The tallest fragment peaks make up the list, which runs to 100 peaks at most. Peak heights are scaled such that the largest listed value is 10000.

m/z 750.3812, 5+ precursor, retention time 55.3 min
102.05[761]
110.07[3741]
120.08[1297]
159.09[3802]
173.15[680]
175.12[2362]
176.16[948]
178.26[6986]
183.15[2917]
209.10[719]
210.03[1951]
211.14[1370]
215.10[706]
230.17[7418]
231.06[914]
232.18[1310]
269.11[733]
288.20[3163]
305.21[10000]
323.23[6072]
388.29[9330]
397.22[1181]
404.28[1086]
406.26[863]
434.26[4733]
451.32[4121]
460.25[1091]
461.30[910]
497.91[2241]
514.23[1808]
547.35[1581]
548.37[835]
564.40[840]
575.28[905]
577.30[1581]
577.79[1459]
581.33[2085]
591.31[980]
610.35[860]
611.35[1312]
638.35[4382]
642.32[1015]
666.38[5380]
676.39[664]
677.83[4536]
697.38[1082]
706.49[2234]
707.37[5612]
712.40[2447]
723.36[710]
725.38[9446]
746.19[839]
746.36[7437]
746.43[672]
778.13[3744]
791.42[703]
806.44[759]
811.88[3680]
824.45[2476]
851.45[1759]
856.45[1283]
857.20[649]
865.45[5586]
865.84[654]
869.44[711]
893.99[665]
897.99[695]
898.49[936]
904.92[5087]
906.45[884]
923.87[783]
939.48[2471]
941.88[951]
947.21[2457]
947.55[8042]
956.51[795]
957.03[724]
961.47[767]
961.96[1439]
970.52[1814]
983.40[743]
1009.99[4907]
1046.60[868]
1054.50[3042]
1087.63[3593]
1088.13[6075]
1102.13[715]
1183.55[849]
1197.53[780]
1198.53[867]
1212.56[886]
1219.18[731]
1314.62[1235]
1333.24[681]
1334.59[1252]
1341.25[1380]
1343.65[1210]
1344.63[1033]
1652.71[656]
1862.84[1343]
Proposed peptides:
* (+304.21)-EFGSVDDENK(+304.21)PIWMHAEEREEC(+57.02)K(+304.21) (99%)
Chemical formula: C144[13C]21H254N36[15N]6O52S2; Precursor mass error: +5.5 ppm; Explained intensity: 51%; Protein's organism: Mus musculus; Neutral mass: 3746.870 Da; Residues the ladder does not order: N9-K10, E18-R19
Labelled peaks: immonium E 102.05, immonium H 110.07, immonium F 120.08, immonium W 159.09, int PI-CO 183.15, int HA 209.10, int PI 211.14, int VD 215.10, int DD 231.06, int MH 269.11, intact tag 305.21, int PIW 397.22, a1 406.26, b1 434.26, y1 451.32, y9 3+ 497.91, int NK(+304.21) 547.35, y6 2+ 577.79, b2 581.33, a3 610.35, y2 611.35, b3 638.35, y7 2+ 642.32, int ENK(+304.21) 676.39, y8 2+ 677.83, a4 697.38, b4-H2O 707.37, b4 725.38, y9 2+ 746.36, int DENK(+304.21) 791.42, b5-H2O 806.44, y10 2+ 811.88, b5 824.45, b10-H2O 2+ 856.45, b10 2+ 865.45, y4 869.44, y11 2+ 904.92, b6 939.48, y12 2+ 961.47, b12 2+ 970.52, y13 2+ 1009.99, b7 1054.50, b8 1183.55

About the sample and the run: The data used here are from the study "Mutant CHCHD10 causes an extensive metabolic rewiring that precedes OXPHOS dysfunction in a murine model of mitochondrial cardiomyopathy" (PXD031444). This one is from Mus musculus. Conditions of this sample: material: heart. Digested with trypsin. Spectra were acquired by HCD fragmentation; the instrument was Orbitrap Fusion Lumos.